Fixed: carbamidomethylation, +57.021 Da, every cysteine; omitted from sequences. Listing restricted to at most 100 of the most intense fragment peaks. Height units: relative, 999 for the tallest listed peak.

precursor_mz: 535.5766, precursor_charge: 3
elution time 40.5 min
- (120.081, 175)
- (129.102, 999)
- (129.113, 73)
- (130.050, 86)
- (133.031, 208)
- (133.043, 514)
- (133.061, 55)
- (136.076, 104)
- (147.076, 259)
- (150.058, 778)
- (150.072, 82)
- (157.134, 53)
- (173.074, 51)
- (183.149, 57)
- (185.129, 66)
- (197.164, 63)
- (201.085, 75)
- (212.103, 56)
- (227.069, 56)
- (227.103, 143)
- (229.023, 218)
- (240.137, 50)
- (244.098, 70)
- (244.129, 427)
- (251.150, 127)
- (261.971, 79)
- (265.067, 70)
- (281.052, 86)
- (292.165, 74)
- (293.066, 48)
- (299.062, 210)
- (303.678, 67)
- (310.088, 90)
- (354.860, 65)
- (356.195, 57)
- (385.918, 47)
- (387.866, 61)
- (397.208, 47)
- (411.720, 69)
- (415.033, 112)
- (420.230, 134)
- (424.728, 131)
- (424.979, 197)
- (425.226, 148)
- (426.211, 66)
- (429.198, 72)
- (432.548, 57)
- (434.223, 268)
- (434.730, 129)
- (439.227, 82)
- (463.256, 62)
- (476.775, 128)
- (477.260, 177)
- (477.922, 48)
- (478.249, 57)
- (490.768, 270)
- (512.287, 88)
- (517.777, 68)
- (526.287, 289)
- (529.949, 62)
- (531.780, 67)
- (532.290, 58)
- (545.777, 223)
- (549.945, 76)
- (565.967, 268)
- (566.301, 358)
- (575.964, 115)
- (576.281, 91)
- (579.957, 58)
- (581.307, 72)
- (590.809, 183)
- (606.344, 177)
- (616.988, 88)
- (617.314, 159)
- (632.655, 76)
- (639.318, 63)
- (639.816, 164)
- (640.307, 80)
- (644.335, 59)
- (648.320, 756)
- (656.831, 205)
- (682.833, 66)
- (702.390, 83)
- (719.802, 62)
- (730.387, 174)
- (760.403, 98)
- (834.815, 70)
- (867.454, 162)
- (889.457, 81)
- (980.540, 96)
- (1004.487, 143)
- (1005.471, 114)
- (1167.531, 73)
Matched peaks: 133.043 is imm C(cam); 136.076 is imm Y; 150.058 is y(1); 292.165 is b(2); 310.088 is y(2); 429.198 is internal-LAED; 434.223 is b(7) 2+; 439.227 is internal-STHL; 490.768 is b(8) 2+; 517.777 is b(9)-NH3 2+; 526.287 is b(9) 2+; 590.809 is b(10) 2+; 639.318 is b(11)-H2O 2+; 648.320 is b(11) 2+; 702.390 is a(6); 730.387 is b(6)
Candidate: KYSTHLHLAEDCM
Probability: 99%
Alternatives: none
Molecular formula: C68H105N19O22S2
Monoisotopic mass: 1603.7123 Da
Explained intensity: 29%
Source protein: Syntaxin-binding protein 1 (STXBP1, P61764)
Protein positions: 343-355
Protein's organism: Homo sapiens
Residues the ladder does not order: K1-Y2, S3-L6

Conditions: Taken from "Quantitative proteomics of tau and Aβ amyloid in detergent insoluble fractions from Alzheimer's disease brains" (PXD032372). Sample species: Homo sapiens. Sample details: material: frontal cortex; clinical group: Alzheimer's disease. The proteins underwent Lys-N digestion. Instrument: Orbitrap Eclipse, HCD.